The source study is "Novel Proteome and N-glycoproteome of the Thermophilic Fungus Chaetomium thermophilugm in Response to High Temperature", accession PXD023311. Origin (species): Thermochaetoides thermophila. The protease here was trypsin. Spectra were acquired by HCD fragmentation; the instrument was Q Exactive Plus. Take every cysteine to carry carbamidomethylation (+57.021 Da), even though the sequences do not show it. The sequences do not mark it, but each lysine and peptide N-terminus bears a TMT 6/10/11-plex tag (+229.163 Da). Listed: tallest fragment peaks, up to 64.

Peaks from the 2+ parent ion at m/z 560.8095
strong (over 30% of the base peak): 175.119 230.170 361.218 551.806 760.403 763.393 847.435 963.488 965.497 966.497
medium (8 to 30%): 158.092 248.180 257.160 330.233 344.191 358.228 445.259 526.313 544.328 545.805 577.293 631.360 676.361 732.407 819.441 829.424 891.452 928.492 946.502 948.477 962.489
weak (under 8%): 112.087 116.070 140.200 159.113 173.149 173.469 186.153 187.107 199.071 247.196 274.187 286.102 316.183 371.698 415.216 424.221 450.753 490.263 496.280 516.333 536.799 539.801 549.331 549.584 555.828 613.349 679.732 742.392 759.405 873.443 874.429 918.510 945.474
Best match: QSVSESVR
How sure: 99%
Runners-up: none in contention
Modifications: only the fixed ones; Calculated mass: 1119.6087 Da; Matched intensity: 57%; Cleavages seen: 7 of 7; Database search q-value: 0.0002; Source protein: Nucleoporin NUP170 (NUP170, G0S7B6); Neutral mass: 1119.604 Da; Residues the ladder does not order: none
Peak identities: 175.119 y1+; 274.187 y2+; 361.218 y3+; 490.263 y4+; 577.293 y5+; 676.361 y6+; 763.393 y7+; 358.228 b1+; 445.259 b2+; 544.328 b3+; 631.360 b4+; 760.403 b5+; 847.435 b6+; 946.502 b7+; 158.092 y1-NH3+; 257.160 y2-NH3+; 344.191 y3-NH3+; 526.313 b3-H2O+; 613.349 b4-H2O+; 742.392 b5-H2O+; 829.424 b6-H2O+; 928.492 b7-H2O+; 330.233 a1+; 516.333 a3+; 732.407 a5+; 819.441 a6+; 918.510 a7+; 551.806 parent-H2O++; 159.113 internal-SV-CO; 187.107 internal-SV; 112.087 imm. R-NH3; 230.170 whole tag